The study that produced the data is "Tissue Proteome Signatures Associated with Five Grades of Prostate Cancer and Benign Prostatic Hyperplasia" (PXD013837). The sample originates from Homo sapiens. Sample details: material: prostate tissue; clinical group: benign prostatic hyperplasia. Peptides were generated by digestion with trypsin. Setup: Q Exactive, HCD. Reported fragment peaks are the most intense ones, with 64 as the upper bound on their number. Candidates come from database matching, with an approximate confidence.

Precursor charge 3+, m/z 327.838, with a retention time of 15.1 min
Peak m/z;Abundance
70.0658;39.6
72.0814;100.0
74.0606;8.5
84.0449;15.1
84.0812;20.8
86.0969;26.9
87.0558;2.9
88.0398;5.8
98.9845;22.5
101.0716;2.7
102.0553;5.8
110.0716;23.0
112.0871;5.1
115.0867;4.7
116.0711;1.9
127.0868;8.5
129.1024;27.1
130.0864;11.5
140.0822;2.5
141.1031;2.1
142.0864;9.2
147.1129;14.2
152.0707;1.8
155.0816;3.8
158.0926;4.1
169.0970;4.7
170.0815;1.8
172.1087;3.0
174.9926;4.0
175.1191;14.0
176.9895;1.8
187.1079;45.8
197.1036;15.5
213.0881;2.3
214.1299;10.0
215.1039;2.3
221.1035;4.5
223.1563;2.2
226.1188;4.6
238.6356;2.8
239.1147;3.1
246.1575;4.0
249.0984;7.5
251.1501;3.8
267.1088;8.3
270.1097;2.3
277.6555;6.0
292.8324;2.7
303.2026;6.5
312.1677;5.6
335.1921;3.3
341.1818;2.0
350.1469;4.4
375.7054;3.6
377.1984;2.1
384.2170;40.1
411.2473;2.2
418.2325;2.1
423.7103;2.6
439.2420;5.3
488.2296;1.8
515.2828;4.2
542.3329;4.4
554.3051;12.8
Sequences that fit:
  LHDKDPEK (confidence 0.30)
  VEHTPDGVK (confidence 0.25)
Another sequence also explains some of the peaks.
Observed mass: 980.492 Da
Identified fragments for the first candidate: imm(P) = 70.0658, y1^2+ = 74.0606, imm(E-18) = 84.0449, imm(K-17) = 84.0812, imm(L/I) = 86.0969, imm(D) = 88.0398, imm(E) = 102.0553, imm(H) = 110.0716, y1-18 = 129.1024, y1-17 = 130.0864, y1 = 147.1129, y3^2+ = 187.1079, a2 = 223.1563, b4-18^2+ = 238.6356, b2 = 251.1501, int. KDP = 341.1818